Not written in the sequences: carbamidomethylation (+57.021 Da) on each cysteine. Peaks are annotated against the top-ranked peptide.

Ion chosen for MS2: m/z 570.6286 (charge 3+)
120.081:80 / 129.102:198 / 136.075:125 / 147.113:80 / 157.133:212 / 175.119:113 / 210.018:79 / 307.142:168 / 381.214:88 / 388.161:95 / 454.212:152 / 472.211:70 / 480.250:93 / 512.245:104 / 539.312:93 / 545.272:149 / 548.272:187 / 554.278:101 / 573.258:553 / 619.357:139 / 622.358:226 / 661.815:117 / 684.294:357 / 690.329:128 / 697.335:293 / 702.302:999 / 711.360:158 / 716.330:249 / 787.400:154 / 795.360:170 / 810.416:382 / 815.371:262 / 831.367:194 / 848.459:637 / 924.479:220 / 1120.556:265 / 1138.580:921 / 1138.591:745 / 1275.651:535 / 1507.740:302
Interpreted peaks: 120.08 imm F | 129.10 y(1)-18 | 136.08 imm Y | 147.11 y(1) | 157.13 a(2) | 307.14 y(2) | 388.16 internal SYH | 454.21 y(3) | 554.28 b(5)-18 | 697.34 y(5) | 810.42 y(6) | 1138.59 y(9) | 1275.65 y(10) | 1507.74 y(12)-18
Suggested sequence: AISYHSQIIKDFCK
ID confidence: 0.99
PTMs: only the fixed ones
Mass error: +1.9 ppm
Bonds covered: 7 of 13
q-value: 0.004
From protein: Uncharacterized protein (CHLRE_05g242400v5, A8I547)
Location: 101-114
Protein's organism: Chlamydomonas reinhardtii
Order not fixed by the main ion series: A1-Y4, S6-I8, K10-D11

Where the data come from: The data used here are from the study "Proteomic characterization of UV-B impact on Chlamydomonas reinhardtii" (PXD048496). The sample under study is from Chlamydomonas reinhardtii. Recorded for this sample: material: cells, membrane-enriched pellet; treatment: UV-B; time: 16 h; medium: High Salt Medium. enzyme=trypsin. Instrument | Q Exactive HF.